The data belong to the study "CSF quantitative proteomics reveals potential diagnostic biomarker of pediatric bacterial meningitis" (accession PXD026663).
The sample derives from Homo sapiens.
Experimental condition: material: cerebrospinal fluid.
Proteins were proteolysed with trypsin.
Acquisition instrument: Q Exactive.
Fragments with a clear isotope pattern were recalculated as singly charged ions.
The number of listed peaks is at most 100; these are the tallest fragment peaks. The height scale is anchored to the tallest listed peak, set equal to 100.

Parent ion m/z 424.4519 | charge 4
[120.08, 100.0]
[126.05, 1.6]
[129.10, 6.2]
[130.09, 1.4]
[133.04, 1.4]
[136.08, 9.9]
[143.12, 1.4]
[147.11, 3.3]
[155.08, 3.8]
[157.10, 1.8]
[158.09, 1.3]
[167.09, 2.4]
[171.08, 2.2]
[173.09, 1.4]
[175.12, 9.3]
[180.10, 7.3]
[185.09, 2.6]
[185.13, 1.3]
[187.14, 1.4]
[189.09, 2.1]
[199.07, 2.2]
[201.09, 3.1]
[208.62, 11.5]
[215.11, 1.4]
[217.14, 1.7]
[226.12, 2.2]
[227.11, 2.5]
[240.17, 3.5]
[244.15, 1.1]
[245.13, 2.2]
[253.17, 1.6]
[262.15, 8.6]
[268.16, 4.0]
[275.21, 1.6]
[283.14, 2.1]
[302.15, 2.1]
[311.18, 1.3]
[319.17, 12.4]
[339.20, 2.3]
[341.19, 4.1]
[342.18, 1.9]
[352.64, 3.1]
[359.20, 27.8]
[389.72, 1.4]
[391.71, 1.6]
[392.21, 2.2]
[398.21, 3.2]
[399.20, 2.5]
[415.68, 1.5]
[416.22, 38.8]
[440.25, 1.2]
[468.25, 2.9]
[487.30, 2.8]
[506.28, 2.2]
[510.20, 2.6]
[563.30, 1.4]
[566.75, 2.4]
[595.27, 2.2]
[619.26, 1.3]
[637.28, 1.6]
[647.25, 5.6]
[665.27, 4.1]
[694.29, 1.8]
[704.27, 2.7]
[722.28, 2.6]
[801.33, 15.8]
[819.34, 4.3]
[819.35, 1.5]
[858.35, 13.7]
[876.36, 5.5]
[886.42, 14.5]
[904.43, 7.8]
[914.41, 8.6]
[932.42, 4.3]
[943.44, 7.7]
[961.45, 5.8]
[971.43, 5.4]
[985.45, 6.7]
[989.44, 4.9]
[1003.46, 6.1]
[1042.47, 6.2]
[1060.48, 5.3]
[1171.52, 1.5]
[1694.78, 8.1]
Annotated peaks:
* 120.08 = immonium F
* 155.08 = int(PG)
* 157.10 = int(PS-CO)
* 158.09 = y1-NH3
* 173.09 = int(AE-CO)
* 175.12 = y1
* 180.10 = y3(2+)
* 185.09 = int(PS)
* 185.13 = int(IA)
* 189.09 = a2
* 199.07 = b2-H2O
* 201.09 = int(AE)
* 245.13 = y2-NH3
* 262.15 = y2
* 268.16 = int(PGI)
* 339.20 = int(PGIA)
* 341.19 = y3-H2O
* 342.18 = y3-NH3
* 352.64 = b6-H2O(2+)
* 359.20 = y3
* 468.25 = int(PGIAE)
* 506.28 = y4
* 510.20 = b5-H2O
* 694.29 = a6
* 704.27 = b6-H2O
* 722.28 = b6
* 801.33 = b7-H2O
* 819.34 = b7
* 858.35 = b8-H2O
* 876.36 = b8
* 961.45 = a9
* 971.43 = b9-H2O
* 989.44 = b9
* 1042.47 = b10-H2O
* 1060.48 = b10
* 1171.52 = b11-H2O
* 1694.78 = precursor
Sequence: ESSSHH(cam)PGIAEFPSR
Chance of being right: 0.30
Lower-ranked matches: ESSSHHPGIAE(cam)FPSR (prob. 0.10); ESSSH(cam)HPGIAEFPSR (prob. 0.10); (cam)-ESSSHHPGIAEFPSR (prob. 0.05)
Positional isomers that this scan does not fully resolve.
Observed mass: 1693.778 Da